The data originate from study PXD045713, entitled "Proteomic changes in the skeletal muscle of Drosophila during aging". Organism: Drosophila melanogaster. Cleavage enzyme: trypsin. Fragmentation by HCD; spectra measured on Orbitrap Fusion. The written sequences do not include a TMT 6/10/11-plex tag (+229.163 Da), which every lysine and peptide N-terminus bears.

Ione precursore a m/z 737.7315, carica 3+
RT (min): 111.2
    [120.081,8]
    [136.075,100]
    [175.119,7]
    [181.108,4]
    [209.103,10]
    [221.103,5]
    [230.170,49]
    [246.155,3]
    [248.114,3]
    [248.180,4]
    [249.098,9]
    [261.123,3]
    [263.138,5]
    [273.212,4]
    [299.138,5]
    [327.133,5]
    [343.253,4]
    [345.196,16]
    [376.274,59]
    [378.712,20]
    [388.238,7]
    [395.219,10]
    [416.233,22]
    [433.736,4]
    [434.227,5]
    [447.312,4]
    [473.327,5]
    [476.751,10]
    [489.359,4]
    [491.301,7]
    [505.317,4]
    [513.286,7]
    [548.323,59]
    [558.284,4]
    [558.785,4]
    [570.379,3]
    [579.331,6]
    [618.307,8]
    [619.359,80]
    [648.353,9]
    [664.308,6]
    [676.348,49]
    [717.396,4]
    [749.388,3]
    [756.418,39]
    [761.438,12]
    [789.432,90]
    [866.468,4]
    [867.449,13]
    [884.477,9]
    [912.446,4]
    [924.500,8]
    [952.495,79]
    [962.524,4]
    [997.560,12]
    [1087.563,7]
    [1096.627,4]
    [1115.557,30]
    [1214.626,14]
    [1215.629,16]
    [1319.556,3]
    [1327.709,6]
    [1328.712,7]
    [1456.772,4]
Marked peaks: 376.274: y1; 491.301: y2; 246.155: y2(2+); 548.323: y3; 619.359: y4; 756.418: y5; 378.712: y5(2+); 884.477: y6; 997.560: y7; 1096.627: y8; 345.196: b1; 416.233: b2; 513.286: b3; 676.348: b4; 789.432: b5; 952.495: b6; 1115.557: b7; 1214.626: b8; 1327.709: b9; 866.468: y6-H2O; 867.449: y6-NH3; 433.736: y6-H2O(2+); 434.227: y6-NH3(2+); 388.238: a2; 648.353: a4; 761.438: a5; 924.500: a6; 1087.563: a7; 181.108: int. HA-CO; 209.103: int. HA; 261.123: int. PY; 263.138: int. YV; 299.138: int. YY-CO; 327.133: int. YY; 136.075: Imm-Y; 230.170: intact tag; 1215.629: b8 isotope; 1328.712: b9 isotope
Interpretation: DAPYLYYVLQHAGDK 0.99
Molecular formula: C98[13C]8H157N21[15N]2O28 | Matched intensity: 87% | Bond coverage: 14 of 14 | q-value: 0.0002 | Protein: Rabconnectin-3B, isoform A (Rbcn-3B, Q9W543) | Location: 301-315 | Observed mass: 2210.173 Da